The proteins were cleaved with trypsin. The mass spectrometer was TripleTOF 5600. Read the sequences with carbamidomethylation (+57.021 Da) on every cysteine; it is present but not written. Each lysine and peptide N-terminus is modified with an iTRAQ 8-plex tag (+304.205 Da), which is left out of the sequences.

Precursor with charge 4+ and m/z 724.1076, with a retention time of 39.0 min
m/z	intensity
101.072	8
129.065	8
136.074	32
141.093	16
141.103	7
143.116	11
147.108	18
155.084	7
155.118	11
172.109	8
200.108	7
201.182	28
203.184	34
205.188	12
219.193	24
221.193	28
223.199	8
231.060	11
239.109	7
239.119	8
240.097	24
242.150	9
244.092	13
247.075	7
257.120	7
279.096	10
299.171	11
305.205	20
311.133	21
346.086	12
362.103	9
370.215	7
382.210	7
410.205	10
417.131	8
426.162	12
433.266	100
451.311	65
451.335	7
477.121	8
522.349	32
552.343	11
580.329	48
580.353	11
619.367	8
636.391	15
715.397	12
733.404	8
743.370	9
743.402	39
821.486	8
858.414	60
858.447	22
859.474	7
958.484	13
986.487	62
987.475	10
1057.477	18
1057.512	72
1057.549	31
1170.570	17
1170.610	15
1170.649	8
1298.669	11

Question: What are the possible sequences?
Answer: QFYDQALQQAVMDDDANNAK
Confidence: 99%

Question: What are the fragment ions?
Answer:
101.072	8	?
129.065	8	?
136.074	32	immonium Y
141.093	16	?
141.103	7	?
143.116	11	?
147.108	18	?
155.084	7	?
155.118	11	?
172.109	8	?
200.108	7	?
201.182	28	?
203.184	34	?
205.188	12	?
219.193	24	?
221.193	28	?
223.199	8	?
231.060	11	internal-DD
239.109	7	?
239.119	8	?
240.097	24	?
242.150	9	?
244.092	13	internal-DQ
247.075	7	?
257.120	7	internal-QQ
279.096	10	internal-YD
299.171	11	?
305.205	20	?
311.133	21	internal-FY
346.086	12	internal-DDD
362.103	9	?
370.215	7	?
382.210	7	?
410.205	10	?
417.131	8	?
426.162	12	internal-FYD
433.266	100	b1
451.311	65	y1
451.335	7	?
477.121	8	internal-MDDD
522.349	32	y2
552.343	11	a2
580.329	48	b2
580.353	11	?
619.367	8	y3-NH3
636.391	15	y3
715.397	12	a3
733.404	8	y4-NH3
743.370	9	?
743.402	39	b3
821.486	8	y5
858.414	60	b4
858.447	22	?
859.474	7	?
958.484	13	a5
986.487	62	b5
987.475	10	?
1057.477	18	?
1057.512	72	b6
1057.549	31	?
1170.570	17	?
1170.610	15	b7
1170.649	8	?
1298.669	11	b8

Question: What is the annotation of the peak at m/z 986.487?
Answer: The m/z 986.487 peak is b5, meaning the first 5 residues (QFYDQ), charge 1+.

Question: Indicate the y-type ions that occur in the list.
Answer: y1, y2, y3 and y5.

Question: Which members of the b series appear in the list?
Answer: b1, b2, b3, b4, b5, b6, b7 and b8.

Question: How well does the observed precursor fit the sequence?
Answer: The theoretical value, m/z 724.1116, yields a relative error of -5.5 ppm.